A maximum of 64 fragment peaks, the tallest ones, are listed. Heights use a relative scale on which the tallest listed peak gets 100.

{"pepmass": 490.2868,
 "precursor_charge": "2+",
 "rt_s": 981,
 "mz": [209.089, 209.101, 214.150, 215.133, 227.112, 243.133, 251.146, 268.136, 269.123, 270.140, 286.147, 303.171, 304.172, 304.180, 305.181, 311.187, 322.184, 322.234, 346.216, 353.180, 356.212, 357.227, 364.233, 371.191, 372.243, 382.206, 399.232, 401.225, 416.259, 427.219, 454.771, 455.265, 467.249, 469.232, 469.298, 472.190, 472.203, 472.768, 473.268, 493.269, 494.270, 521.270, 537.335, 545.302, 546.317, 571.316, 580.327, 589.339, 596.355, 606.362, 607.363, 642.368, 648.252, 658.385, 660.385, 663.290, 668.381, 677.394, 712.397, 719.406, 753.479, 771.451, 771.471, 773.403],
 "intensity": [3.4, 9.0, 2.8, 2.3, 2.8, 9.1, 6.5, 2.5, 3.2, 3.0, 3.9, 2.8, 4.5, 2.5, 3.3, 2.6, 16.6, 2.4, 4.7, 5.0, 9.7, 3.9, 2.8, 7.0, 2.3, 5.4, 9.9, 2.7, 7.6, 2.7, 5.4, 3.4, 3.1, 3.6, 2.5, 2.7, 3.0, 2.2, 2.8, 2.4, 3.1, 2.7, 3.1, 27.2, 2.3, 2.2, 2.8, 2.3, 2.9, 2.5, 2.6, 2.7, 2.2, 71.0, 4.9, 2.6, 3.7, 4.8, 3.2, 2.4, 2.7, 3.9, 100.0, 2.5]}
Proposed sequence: AHLIELQR - near certain
Modifications: none | Formula: C43H74N14O12 | Backbone bonds with an ion: 6 of 7 | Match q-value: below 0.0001 | Taxon: Mus musculus | Neutral mass: 978.559 Da | Order taken from the database: Q7-R8
Peaks accounted for: 771.471 y6, 658.385 y5, 545.302 y4, 322.184 b3, 399.232 y3-NH3, 243.133 internal IE, 209.101 b2, 416.259 y3, 371.191 internal ELQ, 251.146 internal HL, 454.771 y7 2+, 353.180 internal ELQ-H2O, 677.394 b6, 286.147 y2-NH3, 303.171 y2, 364.233 internal HLI, 469.298 internal LIEL, 304.180 b3-H2O

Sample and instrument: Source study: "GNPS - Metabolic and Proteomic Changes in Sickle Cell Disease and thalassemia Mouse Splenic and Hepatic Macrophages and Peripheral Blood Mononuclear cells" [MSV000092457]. This sample is of Mus musculus origin. The sample: material: spleen macrophages; health: beta-thalassemia; genotype: Hbbth3/+ (heterozygous beta1/beta2 globin deletion). Protease: trypsin. The instrument in this experiment was timsTOF Pro 2.